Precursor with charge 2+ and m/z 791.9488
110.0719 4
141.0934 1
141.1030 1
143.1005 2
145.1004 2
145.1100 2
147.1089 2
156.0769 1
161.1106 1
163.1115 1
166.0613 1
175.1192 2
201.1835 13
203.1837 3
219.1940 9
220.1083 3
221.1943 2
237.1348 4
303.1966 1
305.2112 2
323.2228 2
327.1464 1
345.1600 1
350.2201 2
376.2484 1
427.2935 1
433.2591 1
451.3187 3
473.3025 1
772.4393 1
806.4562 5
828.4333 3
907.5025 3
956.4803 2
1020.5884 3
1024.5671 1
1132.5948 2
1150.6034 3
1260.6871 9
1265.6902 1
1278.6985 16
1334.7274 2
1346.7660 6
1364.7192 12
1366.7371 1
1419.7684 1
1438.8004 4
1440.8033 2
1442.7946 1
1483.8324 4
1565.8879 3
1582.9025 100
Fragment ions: none
Match: unassigned
Precursor neutral mass: 1581.883 Da

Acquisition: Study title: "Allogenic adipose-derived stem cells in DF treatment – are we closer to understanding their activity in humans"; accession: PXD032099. organism=Homo sapiens. Sample conditions: material: wound scraping; clinical group: neuropathic diabetic foot ulcer. Proteins were subjected to digestion with trypsin. Data were collected on Q Exactive. Note that fragments of known charge are reported as if singly charged.